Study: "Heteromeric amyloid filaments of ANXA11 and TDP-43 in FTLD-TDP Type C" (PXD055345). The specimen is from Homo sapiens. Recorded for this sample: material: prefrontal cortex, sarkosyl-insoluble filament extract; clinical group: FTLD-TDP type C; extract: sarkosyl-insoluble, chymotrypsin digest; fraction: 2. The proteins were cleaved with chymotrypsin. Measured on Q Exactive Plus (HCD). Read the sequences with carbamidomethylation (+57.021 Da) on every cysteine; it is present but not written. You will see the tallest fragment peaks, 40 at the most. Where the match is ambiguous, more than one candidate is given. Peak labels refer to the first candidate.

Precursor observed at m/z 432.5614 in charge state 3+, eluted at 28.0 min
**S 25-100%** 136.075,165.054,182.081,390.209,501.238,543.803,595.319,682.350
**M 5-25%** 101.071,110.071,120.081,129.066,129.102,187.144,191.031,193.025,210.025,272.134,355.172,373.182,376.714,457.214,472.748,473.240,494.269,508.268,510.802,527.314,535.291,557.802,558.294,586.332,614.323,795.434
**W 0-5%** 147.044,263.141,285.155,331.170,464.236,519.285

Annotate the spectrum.
182.081 [y1+ +Y], 595.319 [y5+], 682.350 [y6+ +S], 795.434 [y7+ +I], 272.134 [b2+ +RD], 373.182 [b3+ +T], 501.238 [b4+ +Q], 614.323 [b5+ +I], 472.748 [b8++ +SSR], 508.268 [b9++ +A], 557.802 [b10++ +V], 355.172 [b3-H2O+], 464.236 [b8-NH3++], 586.332 [a5+], 331.170 [int(SSR)], 101.071 [imm Q], 136.075 [imm Y]

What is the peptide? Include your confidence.
RDTQISSRAVY - secure

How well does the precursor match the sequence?
Expected m/z 432.5616; deviation -0.5 ppm.

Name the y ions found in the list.
y1, y5, y6 and y7.

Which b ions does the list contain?
b2, b3, b4, b5, b8, b9 and b10.